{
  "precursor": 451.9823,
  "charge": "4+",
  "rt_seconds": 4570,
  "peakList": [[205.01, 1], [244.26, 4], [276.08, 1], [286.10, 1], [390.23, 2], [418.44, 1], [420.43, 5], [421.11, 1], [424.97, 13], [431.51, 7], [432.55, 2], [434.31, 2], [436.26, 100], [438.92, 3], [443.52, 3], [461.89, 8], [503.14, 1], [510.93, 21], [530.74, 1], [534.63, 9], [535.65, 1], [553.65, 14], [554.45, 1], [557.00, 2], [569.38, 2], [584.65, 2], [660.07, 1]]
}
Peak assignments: 244.26 [y4(2+)] | 438.92 [y7(2+) +YPE] | 461.89 [y11(3+)] | 510.93 [y12(3+) +F] | 534.63 [y13(3+) +A] | 553.65 [y14(3+) +G]
Ranked matches: {"M(+15.99)GAFSQYKYPEALKR": "confident"}
Mods: oxidation on M1
Calculated monoisotopic mass: 1803.8978 Da
Intensity explained: 28%
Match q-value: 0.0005
Observed mass: 1803.900 Da
Residues the ladder does not order: S5-K8, Y9-E11, A12-R15

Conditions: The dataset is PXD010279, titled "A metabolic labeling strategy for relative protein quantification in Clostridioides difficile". The specimen is from Clostridioides difficile 630. The study establishes 15N metabolic labeling for relative protein quantification in Clostridioides difficile 630Δerm. Cytosolic proteomes of cells grown in complex medium (BHI) and two minimal media (CDMM, CDCM), harvested in late exponential and early stationary phase in biological triplicates, were spiked with a 15N-labelled heavy standard and compared with label-free quantification (NSAF, LFQ). Experimental condition: strain: 630Δerm; material: cells; extract: cytosolic protein fraction; medium: brain heart infusion (BHI) complex medium; time: late exponential phase; internal standard: 15N-labelled cells grown on 15N-CDCM. Digestion: trypsin. Fragmentation was carried out by CID, with LTQ Orbitrap Velos as the instrument. Fragments were measured at unit resolution, so match them within 0.5 m/z.